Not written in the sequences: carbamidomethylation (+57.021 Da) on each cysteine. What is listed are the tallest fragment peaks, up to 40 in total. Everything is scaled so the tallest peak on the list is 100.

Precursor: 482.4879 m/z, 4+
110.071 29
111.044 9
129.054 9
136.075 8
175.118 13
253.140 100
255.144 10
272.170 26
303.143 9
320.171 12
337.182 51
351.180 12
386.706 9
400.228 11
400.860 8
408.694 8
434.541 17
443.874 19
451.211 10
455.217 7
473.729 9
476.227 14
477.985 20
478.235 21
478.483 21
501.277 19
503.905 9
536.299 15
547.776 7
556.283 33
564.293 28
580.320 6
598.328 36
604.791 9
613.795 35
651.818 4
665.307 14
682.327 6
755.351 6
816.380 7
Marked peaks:
mz,ion
175.118,y1 +R
272.170,y2 +P
400.228,y3 +Q
501.277,y4 +T
598.328,y5 +P
556.283,y9^2
613.795,y10^2 +D
682.327,y11^2 +H
455.217,y11^3
320.171,b2 +YR
451.211,b3 +M
564.293,b4 +L
351.180,b5^2 +H
816.380,b6 +D
408.694,b6^2
400.860,b9^3 +NRN
665.307,b10^2 +E
443.874,b10^3
476.227,b11^3 +P
255.144,y2-17
580.320,y5-18
604.791,y10-18^2
303.143,b2-17
755.351,b12-18^2
536.299,a4
477.985,parent-18^4
478.235,parent-17^4
110.071,immonium H
136.075,immonium Y
478.483,parent-17^4+i
Matches: {"YRMLHDNRNEPTQPR": "99%"}
Modified residues: none; Chemical formula: C80H127N29O25S; Calculated mass: 1925.9279 Da; Precursor neutral mass: 1925.922 Da

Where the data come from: Organism(s): Homo sapiens. Frag. method: HCD.